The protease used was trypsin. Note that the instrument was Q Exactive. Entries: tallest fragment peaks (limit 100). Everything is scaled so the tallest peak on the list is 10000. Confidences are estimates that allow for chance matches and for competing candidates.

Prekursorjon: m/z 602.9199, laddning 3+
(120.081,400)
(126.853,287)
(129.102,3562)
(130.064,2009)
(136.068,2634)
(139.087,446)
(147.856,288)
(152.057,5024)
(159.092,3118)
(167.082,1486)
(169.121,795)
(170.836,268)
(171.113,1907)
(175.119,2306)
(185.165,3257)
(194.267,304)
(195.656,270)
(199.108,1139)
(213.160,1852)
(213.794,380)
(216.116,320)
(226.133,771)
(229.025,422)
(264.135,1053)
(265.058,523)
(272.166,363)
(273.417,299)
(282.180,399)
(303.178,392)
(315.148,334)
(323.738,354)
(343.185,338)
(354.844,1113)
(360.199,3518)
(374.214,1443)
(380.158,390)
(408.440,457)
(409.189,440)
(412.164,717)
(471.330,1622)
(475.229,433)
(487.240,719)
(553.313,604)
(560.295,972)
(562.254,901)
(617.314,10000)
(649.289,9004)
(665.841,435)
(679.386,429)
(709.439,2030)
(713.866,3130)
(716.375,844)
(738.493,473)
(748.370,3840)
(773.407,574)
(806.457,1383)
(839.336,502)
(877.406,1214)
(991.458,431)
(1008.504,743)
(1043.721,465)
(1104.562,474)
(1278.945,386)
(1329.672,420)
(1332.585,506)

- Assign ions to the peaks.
  y1 +R (175.119) | y2 +Q (303.178) | y3 +A (374.214) | y4 +W (560.295) | y5 +G (617.314) | y6 +V (716.375) | y7 +G (773.407) | b2 +TP (199.108) | a2 (171.113) | internal GWA (315.148) | internal PGPC(cam) (412.164) | immonium W (159.092)

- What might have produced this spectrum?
  TPPGPC(cam)C(cam)S(ph)PGVGWAQR - 95%

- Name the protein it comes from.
  Cytoplasmic tRNA 2-thiolation protein 2 (CTU2, Q2VPK5), residues 428 to 443.

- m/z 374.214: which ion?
  The peak at m/z 374.214 belongs to y3, i.e. the last 3 residues (AQR), charge 1+.

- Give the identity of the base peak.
  What appears at m/z 617.314 is y5, namely the last 5 residues (GWAQR), charge 1+.

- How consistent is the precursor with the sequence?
  The computed m/z is 602.9199; the error is therefore 0.0 ppm.